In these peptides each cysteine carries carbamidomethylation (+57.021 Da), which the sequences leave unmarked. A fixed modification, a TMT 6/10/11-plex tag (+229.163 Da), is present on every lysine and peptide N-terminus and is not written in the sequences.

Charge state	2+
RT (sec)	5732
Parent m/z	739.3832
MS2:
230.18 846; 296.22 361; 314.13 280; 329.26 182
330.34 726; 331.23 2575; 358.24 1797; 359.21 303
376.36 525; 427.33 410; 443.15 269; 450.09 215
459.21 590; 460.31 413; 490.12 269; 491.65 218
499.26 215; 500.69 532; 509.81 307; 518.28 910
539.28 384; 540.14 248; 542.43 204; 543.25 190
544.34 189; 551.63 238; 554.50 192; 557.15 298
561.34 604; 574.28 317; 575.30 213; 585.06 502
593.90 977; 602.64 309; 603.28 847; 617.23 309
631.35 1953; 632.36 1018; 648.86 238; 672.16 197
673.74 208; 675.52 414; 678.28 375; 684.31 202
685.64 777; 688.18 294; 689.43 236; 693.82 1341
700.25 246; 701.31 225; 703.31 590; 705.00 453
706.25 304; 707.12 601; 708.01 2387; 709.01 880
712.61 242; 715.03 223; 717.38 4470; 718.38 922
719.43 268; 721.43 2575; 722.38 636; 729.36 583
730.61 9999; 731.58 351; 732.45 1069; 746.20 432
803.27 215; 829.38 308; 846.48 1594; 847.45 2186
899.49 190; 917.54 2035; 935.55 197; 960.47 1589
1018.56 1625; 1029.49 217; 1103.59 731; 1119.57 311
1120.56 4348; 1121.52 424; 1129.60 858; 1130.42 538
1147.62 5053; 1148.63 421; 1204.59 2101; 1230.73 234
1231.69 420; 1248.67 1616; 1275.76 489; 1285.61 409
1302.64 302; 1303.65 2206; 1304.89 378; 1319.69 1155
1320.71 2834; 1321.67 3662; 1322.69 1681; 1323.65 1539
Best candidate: QCLTNATEGVR
Match probability: 99%
PTMs: only the fixed ones | Calculated monoisotopic mass: 1476.7558 Da | Mass error: -2.7 ppm | Protein: Aminopeptidase-like 1 (Npepl1, A0A8I5Y6D5) | Cleavage: one end was not made by the enzyme
Ion assignments: a1 330.34, y3 331.23, b1 358.24, b1 iso1 359.21, y4 460.31, b2 518.28, y5 561.34, a3 603.28, b3 631.35, y6 632.36, y7-NH3 729.36, precursor-H2O++ 730.61, b4 732.45, b5 846.48, y8 847.45, b6-H2O 899.49, b6 917.54, y9 960.47, b7 1018.56, y10-NH3 1103.59, a8 1119.57, y10 1120.56, y10 iso1 1121.52, b8-H2O 1129.60, b8-H2O iso1 1130.42, b8 1147.62, b8 iso1 1148.63, b9 1204.59, b10-H2O 1285.61, b10 1303.65

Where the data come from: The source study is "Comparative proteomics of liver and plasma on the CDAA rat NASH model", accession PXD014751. The sample comes from Rattus norvegicus. Experimental condition: strain: Han Wistar (RjHan:WI); time: 12 weeks on diet; diet: CDAA and CSAA animals mixed in one TMT plex. Enzyme: trypsin. The spectra come from Orbitrap Fusion Lumos, and fragmentation was by CID. Fragments were measured at unit resolution, so match them within 0.5 m/z.